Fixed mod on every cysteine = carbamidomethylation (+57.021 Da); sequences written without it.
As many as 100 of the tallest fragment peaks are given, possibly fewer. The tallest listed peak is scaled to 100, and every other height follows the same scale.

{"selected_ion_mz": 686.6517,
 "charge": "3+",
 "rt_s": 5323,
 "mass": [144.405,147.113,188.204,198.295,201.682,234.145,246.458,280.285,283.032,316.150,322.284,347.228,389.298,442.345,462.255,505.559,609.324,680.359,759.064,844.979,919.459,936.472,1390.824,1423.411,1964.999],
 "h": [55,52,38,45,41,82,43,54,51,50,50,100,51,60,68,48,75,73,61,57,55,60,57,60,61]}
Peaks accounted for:
147.113	y1 +K
234.145	y2 +S
347.228	y3 +I
462.255	y4 +D
609.324	y5 +F
680.359	y6 +A
936.472	y8 +QQ
316.150	b3 +DTV
919.459	y8-NH3
Putative peptide: DTVDNSQQAYQQAFDISK
Certainty: probable
PTMs: none
Elemental formula: C87H132N24O34
Precursor mass error: -0.2 ppm
Intensity explained: 43%
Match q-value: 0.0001
From protein: Tyrosine 3-monooxygenase/tryptophan 5-monooxygenase activation protein beta (YWHAB, A0A671XKB9)
Neutral mass: 2056.933 Da
Stretches of unproven order: D1-V3, D4-Y10

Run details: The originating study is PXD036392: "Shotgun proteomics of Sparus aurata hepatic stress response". The specimen is from Sparus aurata. Sample conditions: material: liver; trial: overcrowding; time: 54 days. The sample was digested using trypsin. Instrument = Q Exactive.